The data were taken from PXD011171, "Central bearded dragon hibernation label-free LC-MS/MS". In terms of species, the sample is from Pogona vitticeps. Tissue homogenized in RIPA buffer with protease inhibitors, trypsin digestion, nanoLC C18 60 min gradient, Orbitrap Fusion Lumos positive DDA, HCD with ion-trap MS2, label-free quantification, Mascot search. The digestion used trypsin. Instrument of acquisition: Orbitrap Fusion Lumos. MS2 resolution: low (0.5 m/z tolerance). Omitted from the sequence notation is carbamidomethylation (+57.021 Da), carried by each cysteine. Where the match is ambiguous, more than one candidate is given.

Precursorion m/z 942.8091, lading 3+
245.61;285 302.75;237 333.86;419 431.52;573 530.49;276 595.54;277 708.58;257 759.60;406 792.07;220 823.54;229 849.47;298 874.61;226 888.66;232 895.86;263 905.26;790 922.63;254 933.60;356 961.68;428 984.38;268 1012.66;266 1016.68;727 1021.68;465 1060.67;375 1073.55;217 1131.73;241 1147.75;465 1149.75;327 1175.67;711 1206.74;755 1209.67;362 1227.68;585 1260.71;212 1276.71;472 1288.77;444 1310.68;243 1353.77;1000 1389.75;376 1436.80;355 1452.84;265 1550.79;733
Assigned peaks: 759.60 = y7 | 888.66 = y8 | 1016.68 = y10 | 1147.75 = y11 | 1276.71 = y12 | 1389.75 = y13 | 905.26 = y25+++ | 1012.66 = b9 | 1227.68 = b11 | 1550.79 = b14 | 302.75 = b6-H2O++ | 1209.67 = b11-H2O
Proposed sequence: NLVAHSQDFSQPILEMGAESLIAEAR [0.90]
Monoisotopic mass: 2825.4018 Da
Explained intensity: 36%
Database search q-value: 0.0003
From protein: Armadillo repeat-containing protein 6 (ARMC6, A0A6J0SP81)
Position in protein: 412-437
Protein's organism: Pogona vitticeps
Order not shown by the fragments: L2-F9, S10-Q11, P12-I13, G17-A18, S20-R26